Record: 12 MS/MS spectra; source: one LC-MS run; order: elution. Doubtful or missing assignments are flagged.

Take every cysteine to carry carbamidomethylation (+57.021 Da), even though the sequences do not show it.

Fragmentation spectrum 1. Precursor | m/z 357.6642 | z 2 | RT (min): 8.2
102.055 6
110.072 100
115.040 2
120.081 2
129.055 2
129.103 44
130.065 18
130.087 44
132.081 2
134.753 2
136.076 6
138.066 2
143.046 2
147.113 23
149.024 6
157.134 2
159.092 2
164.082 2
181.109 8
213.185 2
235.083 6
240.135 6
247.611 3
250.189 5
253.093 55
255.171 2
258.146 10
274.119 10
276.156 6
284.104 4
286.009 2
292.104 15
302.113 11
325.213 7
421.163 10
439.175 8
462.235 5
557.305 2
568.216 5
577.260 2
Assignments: none made
Peptide call: not identified
Measured neutral mass: 713.314 Da

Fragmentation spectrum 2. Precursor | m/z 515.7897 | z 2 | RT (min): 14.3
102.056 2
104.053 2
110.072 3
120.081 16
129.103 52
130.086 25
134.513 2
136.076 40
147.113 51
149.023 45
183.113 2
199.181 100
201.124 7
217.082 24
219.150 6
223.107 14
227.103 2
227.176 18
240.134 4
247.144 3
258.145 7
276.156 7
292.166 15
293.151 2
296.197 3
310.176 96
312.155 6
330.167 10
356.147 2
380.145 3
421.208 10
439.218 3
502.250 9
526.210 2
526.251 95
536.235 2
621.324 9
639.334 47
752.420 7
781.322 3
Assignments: none made
Peptide call: unassigned
Measured neutral mass: 1029.565 Da

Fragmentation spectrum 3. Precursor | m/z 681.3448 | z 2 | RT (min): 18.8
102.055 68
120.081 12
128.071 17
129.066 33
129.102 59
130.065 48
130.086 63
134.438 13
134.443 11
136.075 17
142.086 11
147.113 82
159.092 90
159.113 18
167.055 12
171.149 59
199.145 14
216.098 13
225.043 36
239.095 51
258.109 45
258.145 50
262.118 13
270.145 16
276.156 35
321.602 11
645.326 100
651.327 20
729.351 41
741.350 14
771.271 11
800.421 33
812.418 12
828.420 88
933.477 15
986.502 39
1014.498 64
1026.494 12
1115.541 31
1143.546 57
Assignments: none made
Peptide call: unassigned
Measured neutral mass: 1360.675 Da

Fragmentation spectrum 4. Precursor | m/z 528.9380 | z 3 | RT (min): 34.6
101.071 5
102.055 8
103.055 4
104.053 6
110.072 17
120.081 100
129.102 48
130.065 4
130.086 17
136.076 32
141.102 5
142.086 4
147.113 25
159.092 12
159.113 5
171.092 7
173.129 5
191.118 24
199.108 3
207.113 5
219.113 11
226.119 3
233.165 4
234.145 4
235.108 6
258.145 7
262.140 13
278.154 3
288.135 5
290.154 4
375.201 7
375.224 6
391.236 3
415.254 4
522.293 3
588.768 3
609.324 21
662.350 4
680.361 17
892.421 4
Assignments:
- y1, 147.113
- y5, 680.361
- y1-H2O, 129.102
- y1-NH3, 130.086
- y2-NH3, 258.145
- y5-H2O, 662.350
- b2-NH3, 199.108
- immonium Q, 101.071
- immonium E, 102.055
- immonium F, 120.081
- immonium Y, 136.076
Peptide call: SKREEFQEYLQK, possible, 60% or none of these, possible, 40%
Measured neutral mass: 1583.792 Da

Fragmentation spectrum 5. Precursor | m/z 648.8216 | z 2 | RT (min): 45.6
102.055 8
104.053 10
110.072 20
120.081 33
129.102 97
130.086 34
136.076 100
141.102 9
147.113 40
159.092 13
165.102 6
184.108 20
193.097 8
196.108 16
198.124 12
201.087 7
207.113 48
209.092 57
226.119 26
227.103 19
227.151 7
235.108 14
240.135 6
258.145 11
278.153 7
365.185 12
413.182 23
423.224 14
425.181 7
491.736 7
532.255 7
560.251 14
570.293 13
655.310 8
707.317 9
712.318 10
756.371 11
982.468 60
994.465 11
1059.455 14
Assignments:
- y1, 147.113
- y8, 982.468
- y8++, 491.736
- b2, 258.145
- b6, 655.310
- y1-H2O, 129.102
- y1-NH3, 130.086
- b2-H2O, 240.135
- immonium E, 102.055
- immonium H, 110.072
- immonium W, 159.092
Peptide call: KEGNEPATHWK, unlikely, 25% or none of these, likely, 75%
Measured neutral mass: 1295.629 Da

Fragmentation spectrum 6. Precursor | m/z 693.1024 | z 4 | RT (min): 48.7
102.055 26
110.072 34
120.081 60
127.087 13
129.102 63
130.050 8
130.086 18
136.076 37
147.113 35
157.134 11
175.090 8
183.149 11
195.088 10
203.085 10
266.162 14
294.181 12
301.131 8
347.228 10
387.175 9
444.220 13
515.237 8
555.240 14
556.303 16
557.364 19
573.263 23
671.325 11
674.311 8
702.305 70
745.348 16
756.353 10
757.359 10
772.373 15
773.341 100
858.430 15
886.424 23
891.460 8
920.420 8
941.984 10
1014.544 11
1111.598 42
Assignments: none made
Peptide call: unassigned
Measured neutral mass: 2768.380 Da

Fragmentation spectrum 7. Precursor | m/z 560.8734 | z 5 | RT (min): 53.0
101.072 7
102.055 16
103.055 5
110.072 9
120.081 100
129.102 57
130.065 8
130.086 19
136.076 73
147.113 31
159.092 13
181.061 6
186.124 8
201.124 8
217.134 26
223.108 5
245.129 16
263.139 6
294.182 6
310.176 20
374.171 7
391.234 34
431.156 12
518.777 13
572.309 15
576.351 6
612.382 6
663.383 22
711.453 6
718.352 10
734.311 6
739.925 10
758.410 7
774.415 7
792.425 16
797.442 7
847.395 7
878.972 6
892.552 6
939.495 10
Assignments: none made
Peptide call: no peptide assigned
Measured neutral mass: 2799.331 Da

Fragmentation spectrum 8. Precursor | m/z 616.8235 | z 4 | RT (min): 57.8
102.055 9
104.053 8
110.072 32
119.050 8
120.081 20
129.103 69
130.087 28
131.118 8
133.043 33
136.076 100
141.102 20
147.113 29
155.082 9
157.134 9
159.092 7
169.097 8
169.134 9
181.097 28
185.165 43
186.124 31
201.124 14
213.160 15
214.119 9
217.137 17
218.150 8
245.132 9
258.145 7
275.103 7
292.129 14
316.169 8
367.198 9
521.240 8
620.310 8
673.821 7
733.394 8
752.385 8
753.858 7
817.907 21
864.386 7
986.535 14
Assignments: none made
Peptide call: no reliable match
Measured neutral mass: 2463.265 Da

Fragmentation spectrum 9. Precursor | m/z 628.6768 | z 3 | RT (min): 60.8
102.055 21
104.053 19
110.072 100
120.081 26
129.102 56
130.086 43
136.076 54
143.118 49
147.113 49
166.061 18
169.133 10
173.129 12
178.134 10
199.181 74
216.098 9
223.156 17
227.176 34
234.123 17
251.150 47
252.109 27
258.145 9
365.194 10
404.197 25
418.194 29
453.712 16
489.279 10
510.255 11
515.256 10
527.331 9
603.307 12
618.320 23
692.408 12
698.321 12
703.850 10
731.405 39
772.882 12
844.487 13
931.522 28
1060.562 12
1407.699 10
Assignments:
- y1, 147.113
- y4, 489.279
- y5, 618.320
- y6, 731.405
- y7, 844.487
- y8, 931.522
- y9, 1060.562
- y12++, 703.850
- y13+++, 515.256
- b2, 227.176
- b6, 692.408
- y1-H2O, 129.102
- y1-NH3, 130.086
- y2-H2O, 258.145
- a2, 199.181
- NT internal, 216.098
- LH-CO internal, 223.156
- LH internal, 251.150
- HN internal, 252.109
- LHN internal, 365.194
- immonium E, 102.055
- immonium M, 104.053
- immonium H, 110.072
Peptide call: IILHNTMESLLERGEK selected as M+1, probable, 90%
Matched intensity: 67%; Bonds covered: 11 of 15; Measured neutral mass: 1883.009 Da (M+1 peak)

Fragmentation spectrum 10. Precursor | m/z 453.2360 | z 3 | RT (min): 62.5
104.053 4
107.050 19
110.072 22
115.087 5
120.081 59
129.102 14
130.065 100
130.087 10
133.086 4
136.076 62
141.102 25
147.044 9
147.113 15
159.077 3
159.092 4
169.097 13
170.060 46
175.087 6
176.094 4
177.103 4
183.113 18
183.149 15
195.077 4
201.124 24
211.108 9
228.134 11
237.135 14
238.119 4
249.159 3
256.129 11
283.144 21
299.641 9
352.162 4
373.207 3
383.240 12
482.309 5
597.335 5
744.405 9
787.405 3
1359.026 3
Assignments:
- y1, 147.113
- y3, 383.240
- y4, 482.309
- y5, 597.335
- y6, 744.405
- b2, 228.134
- y1-H2O, 129.102
- y1-NH3, 130.087
- b2-NH3, 211.108
- PAS-H2O internal, 238.119
- PAS internal, 256.129
- DVH internal, 352.162
- immonium M, 104.053
- immonium H, 110.072
- immonium F, 120.081
Peptide call: INPASMFDVHVK, confident, 98%
Mass error: +0.1 ppm; Matched intensity: 31%; Bonds covered: 6 of 11; From protein: Glycogen phosphorylase, brain form (Pygb, Q8CI94); Position in protein: 558-569; Measured neutral mass: 1356.686 Da

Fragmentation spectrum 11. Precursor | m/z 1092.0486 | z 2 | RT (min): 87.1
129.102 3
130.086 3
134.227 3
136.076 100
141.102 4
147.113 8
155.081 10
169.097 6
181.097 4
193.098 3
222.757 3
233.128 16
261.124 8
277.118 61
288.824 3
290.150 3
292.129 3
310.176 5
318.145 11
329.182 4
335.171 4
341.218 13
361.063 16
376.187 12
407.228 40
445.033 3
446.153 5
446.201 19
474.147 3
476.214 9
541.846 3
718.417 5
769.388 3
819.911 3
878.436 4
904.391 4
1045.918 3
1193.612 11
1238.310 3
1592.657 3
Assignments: none made
Peptide call: no peptide assigned
Measured neutral mass: 2182.083 Da

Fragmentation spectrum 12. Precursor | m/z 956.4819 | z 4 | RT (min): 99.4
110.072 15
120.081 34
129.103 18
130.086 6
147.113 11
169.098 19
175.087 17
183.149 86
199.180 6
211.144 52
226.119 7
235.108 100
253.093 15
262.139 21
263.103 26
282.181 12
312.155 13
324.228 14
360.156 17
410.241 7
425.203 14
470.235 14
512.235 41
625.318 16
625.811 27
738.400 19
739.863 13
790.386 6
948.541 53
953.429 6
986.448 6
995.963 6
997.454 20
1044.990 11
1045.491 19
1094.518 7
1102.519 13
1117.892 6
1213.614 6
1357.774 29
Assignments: none made
Peptide call: unassigned
Measured neutral mass: 3821.898 Da
A peptide near this m/z would explain some peaks: DFPIANGDRQSPVDIDTATAQHDPALQPLLISYDK, 4+, precursor 956.23. Ions: y1 147.113, y2 262.139, b2 263.103, b3 360.156, y3 425.203, y4 512.235, y5 625.318, y6 738.400, y8 948.541, y12 1357.774

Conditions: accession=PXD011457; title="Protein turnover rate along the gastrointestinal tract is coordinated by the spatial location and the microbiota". The specimen is from Mus musculus. Sample details: fraction: SAX fraction pH 3. The proteins underwent trypsin digestion. The fragments were produced by HCD.